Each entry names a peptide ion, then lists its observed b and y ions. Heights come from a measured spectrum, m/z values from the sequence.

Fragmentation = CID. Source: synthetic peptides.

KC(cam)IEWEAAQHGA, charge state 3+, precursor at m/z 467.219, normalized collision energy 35
	mass 145.070, i 0.01, ion b2^2
	mass 147.076, i 0.02, ion y2
	mass 242.119, i 0.10, ion y5^2
	mass 266.133, i 0.02, ion b4^2
	mass 277.638, i 0.29, ion y6^2
	mass 284.135, i 0.13, ion y3
	mass 289.133, i 0.02, ion b2
	mass 342.159, i 0.23, ion y7^2
	mass 359.173, i 0.27, ion b5^2
	mass 402.217, i 0.15, ion b3
	mass 412.194, i 0.32, ion y4
	mass 423.694, i 1.00, ion b6^2
	mass 435.199, i 0.29, ion y8^2
	mass 459.213, i 0.79, ion b7^2
	mass 483.231, i 0.42, ion y5
	mass 494.731, i 0.27, ion b8^2
	mass 499.720, i 0.05, ion y9^2
	mass 531.260, i 0.19, ion b4
	mass 554.268, i 0.76, ion y6
	mass 556.262, i 0.04, ion y10^2
	mass 558.761, i 0.08, ion b9^2
	mass 627.290, i 0.19, ion b10^2
	mass 636.277, i 0.08, ion y11^2
	mass 655.801, i 0.22, ion b11^2
	mass 683.311, i 0.07, ion y7
	mass 717.339, i 0.20, ion b5
	mass 846.381, i 0.17, ion b6
	mass 869.390, i 0.01, ion y8
	mass 917.419, i 0.03, ion b7
	mass 988.456, i 0.01, ion b8

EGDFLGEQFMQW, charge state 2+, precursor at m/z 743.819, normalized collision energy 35
	mass 302.098, i 0.04, ion b3
	mass 333.156, i 0.22, ion y2
	mass 449.167, i 0.08, ion b4
	mass 464.196, i 0.18, ion y3
	mass 562.251, i 0.42, ion b5
	mass 611.265, i 0.39, ion y4
	mass 619.272, i 0.10, ion b6
	mass 748.315, i 0.04, ion b7
	mass 868.366, i 0.08, ion y6
	mass 876.373, i 0.46, ion b8
	mass 925.387, i 0.57, ion y7
	mass 1023.442, i 0.36, ion b9
	mass 1038.471, i 0.22, ion y8
	mass 1154.482, i 0.57, ion b10
	mass 1185.540, i 0.05, ion y9
	mass 1282.541, i 1.00, ion b11
	mass 1300.567, i 0.01, ion y10
	mass 1357.588, i 0.01, ion y11

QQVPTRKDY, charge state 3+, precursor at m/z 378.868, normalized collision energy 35
	mass 182.081, i 0.02, ion y1
	mass 213.105, i 0.01, ion y3^2
	mass 257.124, i 0.01, ion b2
	mass 291.156, i 0.01, ion y4^2
	mass 297.108, i 0.01, ion y2
	mass 341.680, i 0.01, ion y5^2
	mass 356.193, i 0.01, ion b3
	mass 390.206, i 1.00, ion y6^2
	mass 419.748, i 0.01, ion b7^2
	mass 425.203, i 0.01, ion y3
	mass 439.740, i 0.16, ion y7^2
	mass 453.246, i 0.01, ion b4
	mass 477.262, i 0.17, ion b8^2
	mass 503.769, i 0.01, ion y8^2
	mass 554.293, i 0.01, ion b5
	mass 581.304, i 0.01, ion y4
	mass 682.352, i 0.01, ion y5
	mass 779.405, i 0.01, ion y6
	mass 878.473, i 0.01, ion y7

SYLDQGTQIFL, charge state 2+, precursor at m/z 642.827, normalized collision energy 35
	mass 251.103, i 0.15, ion b2
	mass 279.170, i 0.48, ion y2
	mass 364.187, i 0.45, ion b3
	mass 392.254, i 0.18, ion y3
	mass 479.214, i 0.29, ion b4
	mass 520.313, i 0.72, ion y4
	mass 607.272, i 0.69, ion b5
	mass 621.361, i 0.25, ion y5
	mass 664.294, i 0.03, ion b6
	mass 678.382, i 0.32, ion y6
	mass 765.341, i 0.21, ion b7
	mass 806.441, i 0.41, ion y7
	mass 893.400, i 0.22, ion b8
	mass 921.468, i 0.25, ion y8
	mass 1006.484, i 1.00, ion b9
	mass 1034.552, i 0.01, ion y9
	mass 1153.552, i 0.18, ion b10

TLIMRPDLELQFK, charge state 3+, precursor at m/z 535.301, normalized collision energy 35
	mass 211.624, i 0.01, ion y3^2
	mass 332.687, i 0.01, ion y5^2
	mass 389.229, i 0.01, ion y6^2
	mass 422.240, i 0.01, ion y3
	mass 459.264, i 0.01, ion b4
	mass 573.319, i 0.06, ion y9^2
	mass 591.831, i 0.01, ion b10^2
	mass 615.365, i 0.01, ion b5
	mass 664.366, i 0.01, ion y5
	mass 695.382, i 1.00, ion y11^2
	mass 712.417, i 0.01, ion b6
	mass 729.395, i 0.01, ion b12^2
	mass 751.924, i 0.06, ion y12^2
	mass 777.451, i 0.02, ion y6
	mass 827.444, i 0.01, ion b7
	mass 892.477, i 0.01, ion y7
	mass 940.528, i 0.01, ion b8
	mass 989.530, i 0.02, ion y8
	mass 1069.571, i 0.01, ion b9
	mass 1145.631, i 0.01, ion y9
	mass 1182.655, i 0.01, ion b10
	mass 1310.714, i 0.01, ion b11

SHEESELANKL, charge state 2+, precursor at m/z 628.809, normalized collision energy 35
	mass 225.098, i 0.57, ion b2
	mass 260.197, i 0.14, ion y2
	mass 344.205, i 0.01, ion y6^2
	mass 350.133, i 0.01, ion b6^2
	mass 354.141, i 0.28, ion b3
	mass 374.240, i 0.16, ion y3
	mass 406.675, i 0.02, ion b7^2
	mass 442.193, i 0.02, ion b8^2
	mass 445.277, i 0.21, ion y4
	mass 452.243, i 0.01, ion y8^2
	mass 483.183, i 0.20, ion b4
	mass 499.215, i 0.01, ion b9^2
	mass 516.764, i 0.01, ion y9^2
	mass 558.361, i 0.23, ion y5
	mass 563.262, i 0.17, ion b10^2
	mass 570.215, i 0.08, ion b5
	mass 585.293, i 0.23, ion y10^2
	mass 687.404, i 0.07, ion y6
	mass 699.258, i 0.28, ion b6
	mass 774.436, i 0.27, ion y7
	mass 812.342, i 0.58, ion b7
	mass 883.379, i 0.79, ion b8
	mass 903.478, i 0.38, ion y8
	mass 997.422, i 0.60, ion b9
	mass 1032.521, i 1.00, ion y9
	mass 1125.517, i 0.03, ion b10
	mass 1169.580, i 0.01, ion y10

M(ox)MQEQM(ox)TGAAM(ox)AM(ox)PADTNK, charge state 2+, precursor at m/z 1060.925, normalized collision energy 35
	mass 362.203, i 0.07, ion y3
	mass 407.142, i 0.03, ion b3
	mass 477.230, i 0.09, ion y4
	mass 536.184, i 0.05, ion b4
	mass 541.236, i 0.01, ion y10^2
	mass 548.267, i 0.02, ion y5
	mass 605.266, i 0.01, ion y12^2
	mass 645.320, i 1.00, ion y6
	mass 664.243, i 0.05, ion b5
	mass 729.307, i 0.03, ion y14^2
	mass 792.356, i 0.22, ion y7
	mass 793.336, i 0.07, ion y15^2
	mass 811.278, i 0.08, ion b6
	mass 857.858, i 0.02, ion y16^2
	mass 863.393, i 0.16, ion y8
	mass 912.326, i 0.10, ion b7
	mass 921.887, i 0.12, ion y17^2
	mass 969.347, i 0.04, ion b8
	mass 987.407, i 0.02, ion y18^2
	mass 1010.428, i 0.25, ion y9
	mass 1040.385, i 0.14, ion b9
	mass 1081.465, i 0.23, ion y10
	mass 1111.422, i 0.10, ion b10
	mass 1152.502, i 0.07, ion y11
	mass 1209.524, i 0.22, ion y12
	mass 1258.457, i 0.07, ion b11
	mass 1310.572, i 0.17, ion y13
	mass 1329.494, i 0.12, ion b12
	mass 1457.607, i 0.10, ion y14
	mass 1476.530, i 0.51, ion b13
	mass 1573.582, i 0.01, ion b14
	mass 1585.666, i 0.08, ion y15
	mass 1644.620, i 0.07, ion b15
	mass 1714.708, i 0.03, ion y16
	mass 1759.646, i 0.05, ion b16
	mass 1842.767, i 0.01, ion y17
	mass 1860.694, i 0.02, ion b17
	mass 1973.807, i 0.01, ion y18
	mass 1974.737, i 0.01, ion b18